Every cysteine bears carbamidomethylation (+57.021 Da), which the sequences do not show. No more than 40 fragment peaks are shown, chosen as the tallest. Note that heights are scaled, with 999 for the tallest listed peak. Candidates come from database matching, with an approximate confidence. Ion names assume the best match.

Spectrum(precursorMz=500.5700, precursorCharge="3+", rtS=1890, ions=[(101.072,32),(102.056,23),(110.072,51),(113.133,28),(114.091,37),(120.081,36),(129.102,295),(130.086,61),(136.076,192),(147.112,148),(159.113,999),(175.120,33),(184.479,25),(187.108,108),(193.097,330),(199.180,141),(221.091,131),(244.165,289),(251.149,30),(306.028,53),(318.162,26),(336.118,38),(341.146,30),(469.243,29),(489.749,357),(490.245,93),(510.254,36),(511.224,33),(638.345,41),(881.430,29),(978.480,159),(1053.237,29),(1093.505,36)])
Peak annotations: 102.056 (imm(E)); 120.081 (imm(F)); 129.102 (y1-H2O); 130.086 (y1-NH3); 136.076 (imm(Y)); 147.112 (y1); 159.113 (a2); 187.108 (b2); 193.097 (int(GY-CO)); 221.091 (int(GY)); 336.118 (int(GYD)); 341.146 (int(PNE)); 489.749 (y8^2); 510.254 (y4); 638.345 (y5); 881.430 (y7); 978.480 (y8); 1093.505 (y9)
Sequence: SVGYDPNEKTFDK - 0.99
PTMs: none | Chemical formula: C66H98N16O24 | Monoisotopic mass: 1498.6940 Da | Bond coverage: 7 of 12 | Protein: Propionyl-CoA carboxylase alpha chain, mitochondrial (PCCA, P05165) | Position in protein: 53-65 | Organism: Homo sapiens | Termini: one end was not made by the enzyme | Residues the ladder does not order: S1-V2, G3-Y4, N7-E8, T10-D12

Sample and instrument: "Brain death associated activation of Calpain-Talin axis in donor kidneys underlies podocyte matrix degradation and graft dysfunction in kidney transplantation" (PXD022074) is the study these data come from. The sample was taken from Homo sapiens. Sample details: run type: fraction series; material: kidney cortex biopsy, pooled; fraction: gel slice 10. Digestion enzyme: trypsin. The mass spectrometer used for acquisition was Q Exactive HF.